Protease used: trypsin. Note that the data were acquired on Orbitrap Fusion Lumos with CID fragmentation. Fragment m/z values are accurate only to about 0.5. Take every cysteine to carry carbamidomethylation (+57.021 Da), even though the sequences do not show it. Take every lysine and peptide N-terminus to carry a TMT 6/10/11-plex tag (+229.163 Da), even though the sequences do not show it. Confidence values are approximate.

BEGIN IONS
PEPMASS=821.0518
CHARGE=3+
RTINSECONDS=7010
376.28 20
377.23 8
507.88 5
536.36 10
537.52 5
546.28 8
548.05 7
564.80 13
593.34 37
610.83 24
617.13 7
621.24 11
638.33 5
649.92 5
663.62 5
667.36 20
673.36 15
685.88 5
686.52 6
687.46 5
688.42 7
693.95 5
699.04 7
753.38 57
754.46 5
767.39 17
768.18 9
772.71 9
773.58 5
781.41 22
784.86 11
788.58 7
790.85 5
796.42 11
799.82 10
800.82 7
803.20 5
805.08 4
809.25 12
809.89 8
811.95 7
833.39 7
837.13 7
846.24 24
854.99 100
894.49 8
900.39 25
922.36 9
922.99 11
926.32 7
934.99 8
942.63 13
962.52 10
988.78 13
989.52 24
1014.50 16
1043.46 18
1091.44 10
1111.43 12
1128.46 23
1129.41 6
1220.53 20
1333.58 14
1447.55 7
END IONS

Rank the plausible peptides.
{"IMAQCEEEINNFCGCK": 0.99}

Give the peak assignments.
y_1 376.28, y_2 536.36, y_3 593.34, y_4 753.38, y_5 900.39, y_6 1014.50, y_6 2+ 507.88, y_7 1128.46, y_7 2+ 564.80, y_8 2+ 621.24, y_9 2+ 685.88, b_4 673.36, b_5 833.39, b_6 962.52, b_7 1091.44, b_7 2+ 546.28, b_8 1220.53, b_8 2+ 610.83, b_9 1333.58, b_9 2+ 667.36, b_10 1447.55, b_11 2+ 781.41, b_12 2+ 854.99, b_13 2+ 934.99, b_15 2+ 1043.46, y_7-NH3 1111.43, y_2 M+1 537.52, y_4 M+1 754.46, y_7 M+1 1129.41

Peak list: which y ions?
y1, y2, y3, y4, y5, y6, y7, y8 and y9.

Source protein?
Uncharacterized protein KIAA0232 (KIAA0232, Q92628), residues 1232 to 1247.

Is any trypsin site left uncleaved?
Missed sites: 0.